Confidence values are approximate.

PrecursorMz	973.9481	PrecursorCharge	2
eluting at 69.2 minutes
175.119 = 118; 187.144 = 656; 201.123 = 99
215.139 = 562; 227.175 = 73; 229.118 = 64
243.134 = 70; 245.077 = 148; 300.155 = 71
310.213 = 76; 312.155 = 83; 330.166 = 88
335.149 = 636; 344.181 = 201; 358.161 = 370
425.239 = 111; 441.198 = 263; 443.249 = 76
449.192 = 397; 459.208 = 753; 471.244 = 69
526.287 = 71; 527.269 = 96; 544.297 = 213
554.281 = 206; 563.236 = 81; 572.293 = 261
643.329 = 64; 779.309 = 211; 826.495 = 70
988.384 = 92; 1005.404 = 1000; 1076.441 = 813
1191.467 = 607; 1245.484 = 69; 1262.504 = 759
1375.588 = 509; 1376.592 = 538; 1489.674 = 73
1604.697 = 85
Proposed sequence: TLEDILADAPESQ[+0.9840]NNC[+57.0215]R
Match probability: 0.60
Could also be: TLEDILADAPESQN[+0.9840]NC[+57.0215]R, probability 0.30; TLEDILADAPESQNN[+0.9840]C[+57.0215]R, probability 0.05
The doubt is over which residue is modified.
Protein match: Stimulator of interferon genes protein (STING1, Q86WV6)
Location: 294-310
Species: Homo sapiens
What each peak is (best match):
y8: 1005.40
y9: 1076.44
y11: 1262.50
b4: 459.21
a2: 187.14
y2: 335.15
y10: 1191.47
b2: 215.14
y12 isotope: 1376.59
y12: 1375.59
y3: 449.19
LED internal: 358.16
b4-H2O: 441.20
b5: 572.29
a5: 544.30
y6: 779.31
b5-H2O: 554.28
b3: 344.18
ED internal: 245.08
y1: 175.12
DI-CO internal: 201.12
y8-NH3: 988.38
y4: 563.24
IL internal: 227.18
LAD internal: 300.16
LE internal: 243.13
y11-NH3: 1245.48
LEDI internal: 471.24
DI internal: 229.12

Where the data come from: Organism(s): Homo sapiens. Experimental condition: clinical group: histologically normal; time: adult; material: gallbladder; extract: basic reversed-phase peptide fractionation; method: basic reversed-phase fractionation, LTQ Orbitrap Elite; fraction: 24. Enzyme: trypsin. Precursor fragmentation: HCD.